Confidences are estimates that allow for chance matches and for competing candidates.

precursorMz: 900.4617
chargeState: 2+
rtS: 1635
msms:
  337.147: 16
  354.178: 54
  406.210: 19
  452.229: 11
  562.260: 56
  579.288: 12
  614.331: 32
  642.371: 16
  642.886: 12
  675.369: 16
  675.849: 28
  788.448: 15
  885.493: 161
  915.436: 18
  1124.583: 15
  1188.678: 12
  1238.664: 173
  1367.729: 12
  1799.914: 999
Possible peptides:
1. (-17.03)-QPPQQPQQPPYQKPR (confidence 0.60)
2. anything else (confidence 0.40)
Precursor neutral mass: 1798.909 Da
Explained peaks: 1799.914 -> prec, 1238.664 -> y10, 885.493 -> y7, 562.260 -> b5, 354.178 -> internal-PQQ, 614.331 -> internal-PPYQK, 915.436 -> b8, 1124.583 -> y9-NH3, 788.448 -> y6, 579.288 -> internal-PQQPQ

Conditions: Digestion of the proteins employed trypsin. Spectrometer: timsTOF Pro.